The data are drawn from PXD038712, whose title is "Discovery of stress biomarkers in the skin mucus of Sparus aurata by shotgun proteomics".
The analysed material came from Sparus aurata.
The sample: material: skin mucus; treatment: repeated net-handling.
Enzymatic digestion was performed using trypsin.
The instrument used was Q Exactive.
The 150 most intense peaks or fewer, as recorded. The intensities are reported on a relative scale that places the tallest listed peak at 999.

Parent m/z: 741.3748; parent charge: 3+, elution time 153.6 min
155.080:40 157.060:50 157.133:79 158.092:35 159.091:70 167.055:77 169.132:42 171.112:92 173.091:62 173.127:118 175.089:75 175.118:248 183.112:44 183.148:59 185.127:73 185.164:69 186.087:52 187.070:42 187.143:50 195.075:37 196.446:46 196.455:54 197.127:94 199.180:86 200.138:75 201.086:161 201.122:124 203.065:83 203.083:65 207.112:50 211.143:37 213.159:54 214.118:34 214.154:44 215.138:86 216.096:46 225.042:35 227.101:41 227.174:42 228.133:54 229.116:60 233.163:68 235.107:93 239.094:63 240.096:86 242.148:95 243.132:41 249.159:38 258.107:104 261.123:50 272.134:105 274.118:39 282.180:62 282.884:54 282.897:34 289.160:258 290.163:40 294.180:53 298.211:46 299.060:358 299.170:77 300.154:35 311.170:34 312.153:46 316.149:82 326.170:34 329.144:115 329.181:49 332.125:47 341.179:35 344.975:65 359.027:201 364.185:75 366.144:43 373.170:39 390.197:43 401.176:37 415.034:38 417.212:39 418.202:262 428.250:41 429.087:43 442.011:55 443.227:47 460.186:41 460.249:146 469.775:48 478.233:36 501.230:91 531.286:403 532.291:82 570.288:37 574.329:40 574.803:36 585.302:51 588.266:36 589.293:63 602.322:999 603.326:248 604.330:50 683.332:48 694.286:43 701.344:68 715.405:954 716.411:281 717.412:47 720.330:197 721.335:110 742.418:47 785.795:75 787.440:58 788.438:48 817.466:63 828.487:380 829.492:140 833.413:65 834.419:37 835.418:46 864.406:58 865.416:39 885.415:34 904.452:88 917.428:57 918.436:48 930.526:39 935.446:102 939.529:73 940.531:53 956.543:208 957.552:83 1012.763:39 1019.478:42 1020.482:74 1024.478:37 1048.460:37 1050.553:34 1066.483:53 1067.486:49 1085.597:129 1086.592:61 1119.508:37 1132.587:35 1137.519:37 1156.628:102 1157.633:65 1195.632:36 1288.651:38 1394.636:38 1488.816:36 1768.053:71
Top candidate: SDLGQSLYAMAEQLIALENR (confidence 0.99)
Modifications: none
Chemical formula: C95H156N26O33S
Theoretical neutral mass: 2221.1049 Da
Error: -1.0 ppm
Intensity explained: 66%
Cleavages seen: 17 of 19
Specificity: one end was not made by the enzyme
Labelled peaks: 175.118 is y1; 289.160 is y2; 418.202 is y3; 531.286 is y4; 602.322 is y5; 715.405 is y6; 828.487 is y7; 956.543 is y8; 1085.597 is y9; 1156.628 is y10; 203.065 is b2; 316.149 is b3; 373.170 is b4; 501.230 is b5; 701.344 is b7; 864.406 is b8; 935.446 is b9; 1066.483 is b10; 1137.519 is b11; 158.092 is y1-NH3; 272.134 is y2-NH3; 401.176 is y3-NH3; 585.302 is y5-NH3; 939.529 is y8-NH3; 469.775 is y8-H2O²⁺; 683.332 is b7-H2O; 917.428 is b9-H2O; 1119.508 is b11-H2O; 157.133 is int IA-CO; 171.112 is int LG; 173.091 is int AE-CO; 173.127 is int SL-CO; 175.089 is int AM-CO; 183.112 is int SL-H2O; 185.127 is int IA; 186.087 is int GQ; 199.180 is int LI-CO; 201.086 is int AE; 201.122 is int SL; 203.083 is int AM; 207.112 is int YA-CO; 214.154 is int QL-CO; 215.138 is int LE-CO; 216.096 is int QS; 227.174 is int LI; 229.116 is int DL; 235.107 is int YA; 240.096 is int EQ-H2O; 242.148 is int QL; 243.132 is int LE; 258.107 is int EQ; 274.118 is int AMA; 298.211 is int LIA; 299.170 is int LGQ; 311.170 is int QSL-H2O; 329.144 is int AEQ; 329.181 is int QSL; 332.125 is int MAE; 364.185 is int SLY; 366.144 is int YAM; 460.186 is int MAEQ; 290.163 is y2+i; 532.291 is y4+i; 603.326 is y5+i; 604.330 is y5+2i; 716.411 is y6+i; 717.412 is y6+2i; 829.492 is y7+i; 865.416 is b8+i; 918.436 is b9-H2O+i; 940.531 is y8-NH3+i; 957.552 is y8+i; 1067.486 is b10+i; 1086.592 is y9+i; 1157.633 is y10+i